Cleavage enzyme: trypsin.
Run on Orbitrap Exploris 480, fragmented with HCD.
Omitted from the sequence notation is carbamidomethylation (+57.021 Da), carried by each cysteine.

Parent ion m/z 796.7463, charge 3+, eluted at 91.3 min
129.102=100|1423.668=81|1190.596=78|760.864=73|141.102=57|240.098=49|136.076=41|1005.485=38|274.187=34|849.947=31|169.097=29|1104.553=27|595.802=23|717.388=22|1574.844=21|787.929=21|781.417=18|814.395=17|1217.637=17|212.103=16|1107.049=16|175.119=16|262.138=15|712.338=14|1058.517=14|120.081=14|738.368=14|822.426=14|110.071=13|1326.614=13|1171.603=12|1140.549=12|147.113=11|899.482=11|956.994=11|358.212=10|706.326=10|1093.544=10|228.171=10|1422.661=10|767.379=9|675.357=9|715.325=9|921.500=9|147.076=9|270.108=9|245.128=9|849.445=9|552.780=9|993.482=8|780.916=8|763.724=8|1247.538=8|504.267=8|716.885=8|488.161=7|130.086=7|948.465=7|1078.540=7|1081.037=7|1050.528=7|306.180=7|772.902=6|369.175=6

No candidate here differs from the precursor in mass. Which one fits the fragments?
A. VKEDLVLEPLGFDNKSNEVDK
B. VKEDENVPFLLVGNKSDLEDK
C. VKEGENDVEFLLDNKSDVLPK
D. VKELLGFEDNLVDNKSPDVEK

Answer: B, VKEDENVPFLLVGNKSDLEDK.

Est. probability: 99%
Ions assigned: immonium F (120.08), y1-H2O+ (129.10), y1-NH3+ (130.09), y1+ (147.11), b2+ (228.17), y2+ (262.14), PFL internal (358.21), EDEN internal (488.16), y4+ (504.27), y10++ (552.78), y6+ (706.33), b6+ (715.33), y20+++ (763.72), y14++ (787.93), b7+ (814.40), y8+ (948.47), y9+ (1005.49), b9+ (1058.52), y19++ (1081.04), y10+ (1104.55), b10+ (1171.60), y11+ (1217.64), y14+ (1574.84)